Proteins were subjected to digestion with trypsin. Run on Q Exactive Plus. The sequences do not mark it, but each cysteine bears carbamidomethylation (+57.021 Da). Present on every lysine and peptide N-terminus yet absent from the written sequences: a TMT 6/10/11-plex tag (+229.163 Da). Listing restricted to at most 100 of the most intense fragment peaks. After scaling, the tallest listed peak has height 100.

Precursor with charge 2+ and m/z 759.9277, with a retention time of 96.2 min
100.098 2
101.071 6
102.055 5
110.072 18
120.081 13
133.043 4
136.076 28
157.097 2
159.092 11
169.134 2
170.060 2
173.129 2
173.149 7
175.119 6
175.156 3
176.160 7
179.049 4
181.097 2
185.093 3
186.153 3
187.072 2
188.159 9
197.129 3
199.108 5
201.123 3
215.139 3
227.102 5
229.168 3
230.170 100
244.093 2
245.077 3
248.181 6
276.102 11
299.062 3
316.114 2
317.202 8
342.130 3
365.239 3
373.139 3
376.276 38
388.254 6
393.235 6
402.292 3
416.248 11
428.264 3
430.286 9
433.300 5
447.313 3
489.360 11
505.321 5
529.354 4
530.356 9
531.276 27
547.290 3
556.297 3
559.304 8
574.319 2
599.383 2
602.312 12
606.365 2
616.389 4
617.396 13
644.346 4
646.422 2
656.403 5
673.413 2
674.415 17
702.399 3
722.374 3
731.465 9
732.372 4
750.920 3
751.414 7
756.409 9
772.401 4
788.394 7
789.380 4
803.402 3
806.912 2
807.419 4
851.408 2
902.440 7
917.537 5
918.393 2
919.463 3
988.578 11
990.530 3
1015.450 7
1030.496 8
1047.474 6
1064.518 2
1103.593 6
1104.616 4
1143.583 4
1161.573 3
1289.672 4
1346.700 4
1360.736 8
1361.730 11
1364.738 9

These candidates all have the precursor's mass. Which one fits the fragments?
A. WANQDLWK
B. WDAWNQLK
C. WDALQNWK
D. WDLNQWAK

Answer B: WDAWNQLK.

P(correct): 0.99
Interpreted peaks: immonium Q 101.07; immonium W 159.09; cleaved tag 230.17; y(1) 376.28; a(1) 388.25; b(1) 416.25; y(2) 489.36; b(2) 531.28; a(3) 574.32; b(3) 602.31; y(4) 731.47; prec-18^2 750.92; prec-17^2 751.41; b(4) 788.39; b(5) 902.44; y(5) 917.54; y(6) 988.58; b(6) 1030.50; y(7) 1103.59; b(7) 1143.58